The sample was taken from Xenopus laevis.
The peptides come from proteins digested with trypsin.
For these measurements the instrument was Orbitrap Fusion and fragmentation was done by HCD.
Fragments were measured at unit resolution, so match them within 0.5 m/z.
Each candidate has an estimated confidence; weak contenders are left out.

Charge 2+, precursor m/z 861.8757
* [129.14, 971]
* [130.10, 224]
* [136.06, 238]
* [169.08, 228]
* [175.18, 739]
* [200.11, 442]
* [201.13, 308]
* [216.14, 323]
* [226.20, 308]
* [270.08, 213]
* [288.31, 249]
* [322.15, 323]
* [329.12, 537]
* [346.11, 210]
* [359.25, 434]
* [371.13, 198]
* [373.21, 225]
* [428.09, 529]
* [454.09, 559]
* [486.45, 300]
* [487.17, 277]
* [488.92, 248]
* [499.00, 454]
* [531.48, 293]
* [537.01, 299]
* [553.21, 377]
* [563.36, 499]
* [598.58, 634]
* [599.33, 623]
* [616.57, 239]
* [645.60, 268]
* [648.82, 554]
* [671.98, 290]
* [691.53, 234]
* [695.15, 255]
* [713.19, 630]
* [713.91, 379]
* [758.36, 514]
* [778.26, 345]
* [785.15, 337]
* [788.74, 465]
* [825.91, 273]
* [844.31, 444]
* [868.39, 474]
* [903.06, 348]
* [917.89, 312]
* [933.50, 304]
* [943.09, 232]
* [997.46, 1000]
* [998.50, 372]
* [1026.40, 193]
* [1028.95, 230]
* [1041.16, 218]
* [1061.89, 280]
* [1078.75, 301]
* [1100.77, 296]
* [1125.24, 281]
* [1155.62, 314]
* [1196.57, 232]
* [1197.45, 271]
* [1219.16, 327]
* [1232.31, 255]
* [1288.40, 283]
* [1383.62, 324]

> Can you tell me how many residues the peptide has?
14 residues long.

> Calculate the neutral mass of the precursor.
The m/z less the proton mass (1.00728), all multiplied by 2, is 1721.737 Da.

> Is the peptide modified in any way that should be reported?
Yes. Modification entry: trioxidation on C2 and oxidation on M10.

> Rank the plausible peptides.
FC(triox)EVAKENGM(ox)DIFR
Match confidence: 0.90

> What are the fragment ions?
175.18 = y1; 322.15 = y2; 428.09 = b3; 563.36 = y9++; 648.82 = y11++; 713.19 = y12++; 868.39 = y7; 997.46 = y8; 998.50 = y8 13C; 1026.40 = b9; 1196.57 = y10; 1288.40 = b11

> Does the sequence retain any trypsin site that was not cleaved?
1 (after K6).

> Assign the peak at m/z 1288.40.
Identity of m/z 1288.40: b11 - the first 11 residues (FCEVAKENGMD), charge 1+.

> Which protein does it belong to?
Pyruvate carboxylase (LOC108715122, A0A1L8GCZ4), residues 662 to 675; number of other genes with the same peptide: 1.